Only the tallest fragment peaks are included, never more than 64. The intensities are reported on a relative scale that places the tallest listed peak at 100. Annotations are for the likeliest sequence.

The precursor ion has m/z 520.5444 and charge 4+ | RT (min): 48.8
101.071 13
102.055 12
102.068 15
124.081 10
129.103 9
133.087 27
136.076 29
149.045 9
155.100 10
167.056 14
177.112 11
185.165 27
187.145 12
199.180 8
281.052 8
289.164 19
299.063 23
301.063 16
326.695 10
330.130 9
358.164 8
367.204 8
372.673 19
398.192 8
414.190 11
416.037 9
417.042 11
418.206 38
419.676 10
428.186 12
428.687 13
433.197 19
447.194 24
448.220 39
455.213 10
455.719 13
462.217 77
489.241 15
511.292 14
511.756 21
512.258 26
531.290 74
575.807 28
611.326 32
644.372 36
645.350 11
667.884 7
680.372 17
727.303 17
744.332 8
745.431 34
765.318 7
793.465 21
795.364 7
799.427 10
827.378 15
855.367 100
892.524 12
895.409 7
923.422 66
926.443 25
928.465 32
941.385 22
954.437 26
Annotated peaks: y2 +NR at 289.164; y3 +E at 418.206; y4 +I at 531.290; y5 +I at 644.372; y6 +T at 745.431; b6 at 680.372; b7 +I at 793.465; b8 +V at 892.524; b9++ +E at 511.292; b10++ +E at 575.807; b11++ +A at 611.326; a3 at 367.204; internal-EEA at 330.130; internal-VEE at 358.164; imm. E at 102.055
Peptide: KHETLAIVEEALTIIENR
Posterior probability: 99%
Molecular formula: C91H155N25O30; Share of listed intensity explained: 28%; Bonds covered: 11 of 17; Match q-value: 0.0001; Protein's organism: Methanococcus maripaludis; Precursor neutral mass: 2078.148 Da; Order taken from the database: K1-A6, N17-R18

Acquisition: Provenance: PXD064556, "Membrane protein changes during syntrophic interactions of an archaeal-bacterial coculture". Organisms in this study: Nitratidesulfovibrio vulgaris str. Hildenborough and Methanococcus maripaludis S2. Experimental condition: treatment: monoculture; material: whole cells; medium: CCMA medium, anaerobic, 37 °C; time: stationary phase. The protein sample was treated with trypsin for digestion. The peptide ions were fragmented by HCD; the mass spectrometer was Orbitrap Exploris 480.